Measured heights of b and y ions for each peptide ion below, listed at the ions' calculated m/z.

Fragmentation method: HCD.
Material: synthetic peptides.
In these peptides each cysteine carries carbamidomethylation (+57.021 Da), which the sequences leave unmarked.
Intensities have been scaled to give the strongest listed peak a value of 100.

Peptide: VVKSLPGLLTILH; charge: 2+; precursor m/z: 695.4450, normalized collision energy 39
```text
156.077   100 [y1]
199.144   13 [b2]
269.161   38 [y2]
327.239   7 [b3]
341.218   1 [b7++]
382.245   14 [y3]
397.760   1 [b8++]
414.271   25 [b4]
432.271   4 [y8++]
454.302   5 [b9++]
483.293   18 [y4]
504.826   1 [b10++]
527.355   7 [b5]
596.377   14 [y5]
709.461   7 [y6]
766.482   4 [y7]
794.513   4 [b8]
863.535   28 [y8]
907.598   1 [b9]
976.619   3 [y9]
1008.645   1 [b10]
1063.651   4 [y10]
1191.746   3 [y11]
```

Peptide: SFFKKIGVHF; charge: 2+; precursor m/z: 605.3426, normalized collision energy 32
```text
166.086   100 [y1]
235.108   50 [b2]
303.145   53 [y2]
376.229   13 [b6++]
414.758   11 [y7++]
459.235   21 [y4]
488.292   12 [y8++]
510.271   6 [b4]
522.803   35 [b9++]
561.827   11 [y9++]
572.319   16 [y5]
700.414   25 [y6]
828.509   35 [y7]
975.577   22 [y8]
```

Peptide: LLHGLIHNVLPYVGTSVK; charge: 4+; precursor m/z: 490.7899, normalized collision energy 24
```text
147.113   2 [y1]
227.175   1 [b2]
246.145   1 [y5++]
246.181   2 [y2]
295.679   5 [y6++]
300.180   1 [b8+++]
333.213   4 [y3]
364.234   1 [b3]
370.898   1 [b10+++]
403.249   2 [b11+++]
425.737   4 [y8++]
434.261   5 [y4]
449.767   7 [b8++]
482.279   1 [y9++]
491.282   100 [y5]
499.301   40 [b9++]
534.340   1 [b5]
555.843   72 [b10++]
590.351   24 [y6]
604.369   30 [b11++]
685.901   23 [b12++]
753.414   4 [y7]
850.467   3 [y8]
997.594   3 [b9]
1110.678   11 [b10]
```

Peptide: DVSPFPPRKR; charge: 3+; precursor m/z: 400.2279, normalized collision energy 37
```text
175.119   87 [y1]
215.103   32 [b2]
278.688   8 [y4++]
302.135   2 [b3]
303.214   8 [y2]
327.214   100 [y5++]
400.748   44 [y6++]
449.275   33 [y7++]
492.791   58 [y8++]
556.368   24 [y4]
653.421   57 [y5]
800.489   14 [y6]
```

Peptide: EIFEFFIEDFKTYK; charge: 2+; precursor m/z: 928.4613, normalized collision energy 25
```text
147.113   12 [y1]
243.134   27 [b2]
310.176   14 [y2]
390.202   23 [b3]
411.224   29 [y3]
519.245   40 [b4]
539.319   11 [y4]
666.313   29 [b5]
669.342   16 [y10++]
686.387   22 [y5]
733.864   16 [y11++]
801.414   24 [y6]
807.398   100 [y12++]
813.382   27 [b6]
863.940   9 [y13++]
926.466   14 [b7]
930.457   66 [y7]
1043.541   65 [y8]
1055.508   4 [b8]
1170.535   10 [b9]
1190.609   79 [y9]
1317.604   3 [b10]
1337.678   50 [y10]
1466.720   13 [y11]
1546.746   4 [b12]
1613.789   6 [y12]
```